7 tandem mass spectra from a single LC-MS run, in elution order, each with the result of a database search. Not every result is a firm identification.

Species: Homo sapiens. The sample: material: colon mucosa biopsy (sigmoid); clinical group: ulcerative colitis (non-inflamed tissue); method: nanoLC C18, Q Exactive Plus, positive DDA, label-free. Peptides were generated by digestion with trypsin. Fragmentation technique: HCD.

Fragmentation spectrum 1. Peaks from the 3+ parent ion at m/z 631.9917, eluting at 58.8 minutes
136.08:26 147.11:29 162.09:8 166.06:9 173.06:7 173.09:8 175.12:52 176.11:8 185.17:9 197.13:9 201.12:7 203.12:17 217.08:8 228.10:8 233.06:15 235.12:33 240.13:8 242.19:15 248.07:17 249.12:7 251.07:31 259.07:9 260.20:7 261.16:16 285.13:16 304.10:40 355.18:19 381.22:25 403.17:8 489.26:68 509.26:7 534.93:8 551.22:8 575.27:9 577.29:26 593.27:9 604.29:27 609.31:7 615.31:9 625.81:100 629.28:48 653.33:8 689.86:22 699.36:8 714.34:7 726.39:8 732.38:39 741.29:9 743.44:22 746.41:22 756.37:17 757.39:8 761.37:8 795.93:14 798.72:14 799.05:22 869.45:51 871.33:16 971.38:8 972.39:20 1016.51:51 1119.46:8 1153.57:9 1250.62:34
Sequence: N(deam)GMVLKPHFHKDWQR [confident]
Chemical formula: C86H128N26O21S; Organism: Homo sapiens
Annotation: 173.06 [b2] | 175.12 [y1] | 235.12 [PH internal] | 242.19 [LK internal] | 285.13 [HF internal] | 304.10 [b3] | 403.17 [b4] | 489.26 [y3] | 577.29 [y8++] | 604.29 [y4] | 625.81 [y9++] | 689.86 [y10++] | 732.38 [y5] | 746.41 [y11++] | 795.93 [y12++] | 869.45 [y6] | 1016.51 [y7] | 1153.57 [y8] | 1250.62 [y9]

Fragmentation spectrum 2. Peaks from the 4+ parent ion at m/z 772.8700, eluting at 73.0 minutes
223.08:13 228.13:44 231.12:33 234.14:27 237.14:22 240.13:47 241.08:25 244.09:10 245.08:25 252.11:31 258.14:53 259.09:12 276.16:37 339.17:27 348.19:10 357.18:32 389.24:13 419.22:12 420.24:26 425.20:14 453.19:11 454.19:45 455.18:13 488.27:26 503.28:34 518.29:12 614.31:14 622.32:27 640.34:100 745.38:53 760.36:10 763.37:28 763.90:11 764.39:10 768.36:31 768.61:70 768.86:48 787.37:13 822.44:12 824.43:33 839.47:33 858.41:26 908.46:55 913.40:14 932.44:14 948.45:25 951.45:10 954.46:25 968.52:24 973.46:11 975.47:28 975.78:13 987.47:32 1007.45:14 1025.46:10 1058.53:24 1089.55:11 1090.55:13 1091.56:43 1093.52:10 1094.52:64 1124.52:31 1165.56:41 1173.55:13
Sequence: QVEDEKNSFREQLEEEEEAKHNLEK as its M+1 isotope [probable]
Chemical formula: C129H203N37O51; Organism: Homo sapiens
Annotation: 228.13 [b2] | 258.14 [y2-H2O] | 276.16 [y2] | 339.17 [b3-H2O] | 357.18 [b3] | 389.24 [y3] | 420.24 [y7++] | 454.19 [b4-H2O] | 455.18 [b4-NH3] | 503.28 [y4] | 622.32 [y5-H2O] | 640.34 [y5] | 768.36 [precursor-NH3++++] | 768.61 [precursor-NH3++++ 13C] | 768.86 [precursor-NH3++++ 13C2] | 822.44 [y7-NH3] | 839.47 [y7] | 913.40 [b8-NH3] | 968.52 [y8]

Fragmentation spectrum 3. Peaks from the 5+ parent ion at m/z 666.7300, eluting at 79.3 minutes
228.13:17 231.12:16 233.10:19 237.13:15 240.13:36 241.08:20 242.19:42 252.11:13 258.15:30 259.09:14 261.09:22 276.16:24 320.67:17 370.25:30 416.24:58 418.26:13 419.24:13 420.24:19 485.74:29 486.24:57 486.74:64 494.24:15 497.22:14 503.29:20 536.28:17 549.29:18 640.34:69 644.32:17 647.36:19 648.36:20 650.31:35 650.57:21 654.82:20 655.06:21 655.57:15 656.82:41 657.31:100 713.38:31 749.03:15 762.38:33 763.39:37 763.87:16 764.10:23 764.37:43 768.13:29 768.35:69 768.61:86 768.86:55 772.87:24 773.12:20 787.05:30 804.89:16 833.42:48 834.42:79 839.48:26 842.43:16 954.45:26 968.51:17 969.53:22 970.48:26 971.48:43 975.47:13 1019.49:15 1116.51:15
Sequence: LKQVEDEKN(deam)SFREQLEEEEEAKHNLEK [possible]; LKQVEDEKNSFREQ(deam)LEEEEEAKHNLEK [unlikely]; LKQVEDEKNSFREQLEEEEEAKHNLEK as its M+1 isotope [unlikely]
Organism: Homo sapiens
Annotation, taking the likeliest candidate: 242.19 [b2] | 258.15 [y2-H2O] | 276.16 [y2] | 320.67 [y5++] | 370.25 [b3] | 420.24 [y7++] | 494.24 [HNLE internal] | 503.29 [y4] | 549.29 [y9++] | 640.34 [y5] | 713.38 [b6] | 749.03 [y18+++] | 839.48 [y7] | 842.43 [b7] | 954.45 [y23+++] | 968.51 [y8]

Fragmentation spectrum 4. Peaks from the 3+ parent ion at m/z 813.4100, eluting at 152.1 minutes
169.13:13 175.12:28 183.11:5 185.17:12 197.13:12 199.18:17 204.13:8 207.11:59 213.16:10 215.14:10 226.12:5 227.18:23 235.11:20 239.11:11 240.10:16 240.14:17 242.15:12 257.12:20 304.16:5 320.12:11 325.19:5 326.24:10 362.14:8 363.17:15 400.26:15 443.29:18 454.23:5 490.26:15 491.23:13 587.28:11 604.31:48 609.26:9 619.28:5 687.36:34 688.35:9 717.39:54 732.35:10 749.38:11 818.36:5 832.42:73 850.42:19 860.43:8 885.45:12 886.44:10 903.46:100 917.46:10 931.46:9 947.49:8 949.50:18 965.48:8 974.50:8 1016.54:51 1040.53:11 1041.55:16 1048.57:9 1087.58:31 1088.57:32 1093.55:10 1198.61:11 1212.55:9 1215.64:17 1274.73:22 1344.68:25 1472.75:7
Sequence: SFQQLTMEKEQALADLNSVER as its M+1 isotope [probable]
Chemical formula: C103H169N29O37S; Organism: Homo sapiens
Annotation: 175.12 [y1] | 197.13 [LT-H2O internal] | 207.11 [a2] | 215.14 [LT internal] | 235.11 [b2] | 242.15 [QL internal] | 257.12 [QQ internal] | 304.16 [y2] | 362.14 [TME internal] | 363.17 [b3] | 490.26 [y4] | 491.23 [b4] | 587.28 [b5-NH3] | 604.31 [b5] | 687.36 [b6-H2O] | 717.39 [y6] | 832.42 [y7] | 885.45 [y8-H2O] | 886.44 [y8-NH3] | 903.46 [y8] | 917.46 [b16++] | 965.48 [b17-H2O++] | 1016.54 [y9] | 1087.58 [y10] | 1088.57 [y10 13C] | 1093.55 [b9] | 1198.61 [y11-NH3] | 1215.64 [y11] | 1344.68 [y12]

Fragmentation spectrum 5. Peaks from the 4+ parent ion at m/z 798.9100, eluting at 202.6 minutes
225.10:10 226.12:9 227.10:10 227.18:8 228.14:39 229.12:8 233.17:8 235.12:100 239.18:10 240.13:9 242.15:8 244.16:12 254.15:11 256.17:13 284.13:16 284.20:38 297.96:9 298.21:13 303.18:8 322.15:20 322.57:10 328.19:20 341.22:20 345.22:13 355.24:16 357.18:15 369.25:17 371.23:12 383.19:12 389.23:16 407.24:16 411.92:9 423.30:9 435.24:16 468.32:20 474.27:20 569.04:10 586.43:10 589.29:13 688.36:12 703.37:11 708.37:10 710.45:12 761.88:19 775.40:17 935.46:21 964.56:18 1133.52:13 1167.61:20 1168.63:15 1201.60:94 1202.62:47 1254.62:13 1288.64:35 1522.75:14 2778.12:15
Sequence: VALALLEAQ(deam)AATGTIMDPHSPESLSVDEAVR [possible]; VALALLEAQAATGTIMDPHSPESLSVDEAVR as its M+1 isotope [possible]
Organism: Homo sapiens
Annotation, taking the likeliest candidate: 256.17 [ALA internal] | 284.20 [b3] | 298.21 [LAL internal] | 322.15 [PHS internal] | 345.22 [y3] | 355.24 [b4] | 369.25 [ALAL internal] | 468.32 [b5] | 474.27 [y4] | 589.29 [y5] | 688.36 [y6] | 710.45 [b7] | 761.88 [y14++] | 775.40 [y7] | 1201.60 [y11] | 1288.64 [y12] | 1522.75 [y14]

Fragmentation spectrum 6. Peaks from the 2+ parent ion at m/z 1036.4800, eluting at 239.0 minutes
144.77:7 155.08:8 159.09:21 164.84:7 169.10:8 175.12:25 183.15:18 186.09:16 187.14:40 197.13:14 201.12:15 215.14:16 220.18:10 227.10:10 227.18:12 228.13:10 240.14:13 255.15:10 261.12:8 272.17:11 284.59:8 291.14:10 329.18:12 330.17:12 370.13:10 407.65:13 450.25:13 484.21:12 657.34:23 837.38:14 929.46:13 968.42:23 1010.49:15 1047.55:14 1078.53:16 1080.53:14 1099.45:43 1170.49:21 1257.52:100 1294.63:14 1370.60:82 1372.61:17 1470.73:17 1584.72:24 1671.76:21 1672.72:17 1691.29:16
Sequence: TLNASDVLSAMEEMEFQR as its M+1 isotope [probable]
Chemical formula: C86H139N23O32S2; Organism: Homo sapiens
Annotation: 175.12 [y1] | 186.09 [NA internal] | 187.14 [a2] | 197.13 [b2-H2O] | 201.12 [LS internal] | 215.14 [b2] | 228.13 [LN internal] | 329.18 [b3] | 450.25 [y3] | 968.42 [y7] | 1099.45 [y8] | 1170.49 [y9] | 1257.52 [y10] | 1370.60 [y11] | 1584.72 [y13] | 1671.76 [y14]

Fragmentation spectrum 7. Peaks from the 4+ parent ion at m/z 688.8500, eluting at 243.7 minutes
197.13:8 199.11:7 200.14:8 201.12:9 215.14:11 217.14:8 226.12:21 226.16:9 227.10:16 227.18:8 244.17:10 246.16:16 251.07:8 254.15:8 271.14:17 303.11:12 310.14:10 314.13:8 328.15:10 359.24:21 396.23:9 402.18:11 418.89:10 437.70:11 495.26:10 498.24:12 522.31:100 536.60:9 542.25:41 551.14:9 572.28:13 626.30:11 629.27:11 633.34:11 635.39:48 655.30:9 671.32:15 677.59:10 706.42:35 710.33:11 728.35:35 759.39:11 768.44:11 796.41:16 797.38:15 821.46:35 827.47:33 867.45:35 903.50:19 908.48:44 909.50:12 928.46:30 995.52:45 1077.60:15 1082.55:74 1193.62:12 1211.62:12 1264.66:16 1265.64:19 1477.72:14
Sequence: VSPETVDSVIMGN(deam)VLQSSSDAIYLAR [possible]; VSPETVDSVIMGNVLQ(deam)SSSDAIYLAR [unlikely]; VSPETVDSVIMGNVLQSSSDAIYLAR as its M+1 isotope [unlikely]
Organism: Homo sapiens
Annotation, taking the likeliest candidate: 199.11 [PE-CO internal] | 201.12 [TV internal] | 227.10 [PE internal] | 246.16 [y2] | 310.14 [PET-H2O internal] | 328.15 [PET internal] | 359.24 [y3] | 522.31 [y4] | 542.25 [PETVD internal] | 635.39 [y5] | 706.42 [y6] | 710.33 [b7-H2O] | 728.35 [b7] | 797.38 [b8-H2O] | 821.46 [y7] | 908.48 [y8] | 995.52 [y9] | 1082.55 [y10]